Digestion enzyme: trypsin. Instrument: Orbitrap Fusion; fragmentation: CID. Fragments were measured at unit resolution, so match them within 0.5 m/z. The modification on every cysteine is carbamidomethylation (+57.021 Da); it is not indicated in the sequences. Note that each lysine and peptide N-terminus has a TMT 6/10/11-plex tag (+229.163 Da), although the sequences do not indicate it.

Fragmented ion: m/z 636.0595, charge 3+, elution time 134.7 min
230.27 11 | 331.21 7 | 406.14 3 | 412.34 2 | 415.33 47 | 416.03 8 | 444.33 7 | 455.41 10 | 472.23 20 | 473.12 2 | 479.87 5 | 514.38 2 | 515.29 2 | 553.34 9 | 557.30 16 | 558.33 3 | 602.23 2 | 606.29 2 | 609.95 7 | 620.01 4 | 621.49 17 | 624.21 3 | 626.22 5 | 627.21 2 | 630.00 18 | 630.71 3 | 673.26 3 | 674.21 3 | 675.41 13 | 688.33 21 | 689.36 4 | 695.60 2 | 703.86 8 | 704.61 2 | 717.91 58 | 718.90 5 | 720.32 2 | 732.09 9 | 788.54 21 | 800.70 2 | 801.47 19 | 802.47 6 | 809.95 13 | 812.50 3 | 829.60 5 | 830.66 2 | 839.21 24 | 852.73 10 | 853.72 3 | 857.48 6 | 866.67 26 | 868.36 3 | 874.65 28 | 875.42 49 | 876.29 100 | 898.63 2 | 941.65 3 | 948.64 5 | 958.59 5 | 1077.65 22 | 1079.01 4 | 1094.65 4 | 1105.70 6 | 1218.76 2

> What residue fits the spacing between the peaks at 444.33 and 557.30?
gap=112.97; residue=leucine or isoleucine (L/I); residue mass=113.08

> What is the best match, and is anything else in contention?
TLLMLFEKPSLR
Confidence: high, 99%

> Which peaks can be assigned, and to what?
717.91 -> b8++; 415.33 -> y5++; 866.67 -> b11++; 1077.65 -> b7+; 688.33 -> b4+; 788.54 -> y11++; 472.23 -> y4+; 801.47 -> b5+; 630.00 -> precursor-H2O+++; 557.30 -> b3+; 675.41 -> y9++; 809.95 -> b10++; 732.09 -> y10++; 553.34 -> y7++; 609.95 -> y8++; 444.33 -> b2+; 331.21 -> b1+; 802.47 -> b5+ M+1; 1105.70 -> y7+; 857.48 -> b11-H2O++; 829.60 -> y5+; 948.64 -> b6+; 479.87 -> y6++; 958.59 -> y6+; 689.36 -> b4+ M+1; 812.50 -> y5-NH3+; 558.33 -> b3+ M+1; 1218.76 -> y8+; 830.66 -> y5+ M+1; 473.12 -> y4+ M+1

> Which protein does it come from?
ornithine carbamoyltransferase (PAPYR_1385, A0ABQ8UXT3), residues 41 to 52.

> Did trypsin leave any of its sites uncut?
Count: 0.